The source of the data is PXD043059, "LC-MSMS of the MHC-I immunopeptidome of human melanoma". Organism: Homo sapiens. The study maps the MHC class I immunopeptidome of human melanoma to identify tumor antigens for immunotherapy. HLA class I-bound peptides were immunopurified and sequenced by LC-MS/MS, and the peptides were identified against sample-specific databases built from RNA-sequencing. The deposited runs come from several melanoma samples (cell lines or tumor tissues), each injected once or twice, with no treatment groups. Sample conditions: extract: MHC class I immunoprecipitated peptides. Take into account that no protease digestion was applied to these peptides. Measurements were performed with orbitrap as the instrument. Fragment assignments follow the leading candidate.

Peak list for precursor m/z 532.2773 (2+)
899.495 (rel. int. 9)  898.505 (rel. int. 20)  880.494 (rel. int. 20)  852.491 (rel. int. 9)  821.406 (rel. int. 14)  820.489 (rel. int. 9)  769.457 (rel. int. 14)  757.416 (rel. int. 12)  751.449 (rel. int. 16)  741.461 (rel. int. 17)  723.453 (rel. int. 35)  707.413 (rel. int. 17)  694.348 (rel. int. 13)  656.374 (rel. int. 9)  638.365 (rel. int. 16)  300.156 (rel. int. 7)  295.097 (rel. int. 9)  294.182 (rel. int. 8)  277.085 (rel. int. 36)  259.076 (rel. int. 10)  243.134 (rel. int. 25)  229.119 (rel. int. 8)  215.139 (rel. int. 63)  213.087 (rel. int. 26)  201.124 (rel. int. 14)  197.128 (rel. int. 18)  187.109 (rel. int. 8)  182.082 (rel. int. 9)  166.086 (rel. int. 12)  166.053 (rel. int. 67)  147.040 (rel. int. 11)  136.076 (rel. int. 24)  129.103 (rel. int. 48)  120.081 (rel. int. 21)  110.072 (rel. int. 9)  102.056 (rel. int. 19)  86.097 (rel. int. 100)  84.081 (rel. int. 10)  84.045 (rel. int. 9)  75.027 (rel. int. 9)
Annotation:
166.053: y1 +M[Oxidation]
295.097: y2 +E
243.134: b2 +EI
300.156: b3 +G
656.374: b6 +RIS
769.457: b7 +I
898.505: b8 +E
277.085: y2-18
757.416: y7-64
638.365: b6-18
751.449: b7-18
880.494: b8-18
102.056: a1
215.139: a2
741.461: a7
201.124: IS internal
84.045: imm(E-18)
86.097: imm(L/I)
Proposed sequence: EIGRISIEM[Oxidation]
Confidence: 99%
Modifications: oxidation on M9
Theoretical neutral mass: 1062.5379 Da
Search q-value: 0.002
Stretches of unproven order: E1-I2, R4-S6